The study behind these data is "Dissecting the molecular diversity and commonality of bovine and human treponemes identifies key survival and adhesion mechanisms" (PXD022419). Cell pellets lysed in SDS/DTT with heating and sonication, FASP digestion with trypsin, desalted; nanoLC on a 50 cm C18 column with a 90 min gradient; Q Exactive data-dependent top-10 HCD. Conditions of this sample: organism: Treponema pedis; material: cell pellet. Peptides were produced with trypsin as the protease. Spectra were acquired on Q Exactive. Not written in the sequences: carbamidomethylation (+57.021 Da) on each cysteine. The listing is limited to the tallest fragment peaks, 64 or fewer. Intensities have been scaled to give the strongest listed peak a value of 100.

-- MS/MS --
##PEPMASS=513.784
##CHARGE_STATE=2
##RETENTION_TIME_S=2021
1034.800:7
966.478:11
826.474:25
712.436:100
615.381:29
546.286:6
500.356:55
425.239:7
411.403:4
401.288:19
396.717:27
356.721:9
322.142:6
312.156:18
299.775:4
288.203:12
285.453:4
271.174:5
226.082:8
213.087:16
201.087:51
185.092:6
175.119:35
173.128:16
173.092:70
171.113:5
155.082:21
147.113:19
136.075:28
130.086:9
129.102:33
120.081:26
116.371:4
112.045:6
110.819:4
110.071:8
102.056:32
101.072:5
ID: AENPDVILR
Match confidence: confident, 99%
Other contenders: none close
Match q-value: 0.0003 | Protein: Iron compound ABC transporter periplasmic iron compound-binding protein (TPE_1650, S5ZNI2) | Precursor neutral mass: 1025.553 Da
What each peak is:
712.436,y_6+
173.092,a_2+
500.356,y_4+
201.087,b_2+
175.119,y_1+
102.056,imm. E
615.381,y_5+
826.474,y_7+
401.288,y_3+
312.156,int(PDV)
213.087,int(PD)
288.203,y_2+
356.721,y_6++
425.239,int(PDVI)
185.092,int(PD-CO)
271.174,y_2-NH3+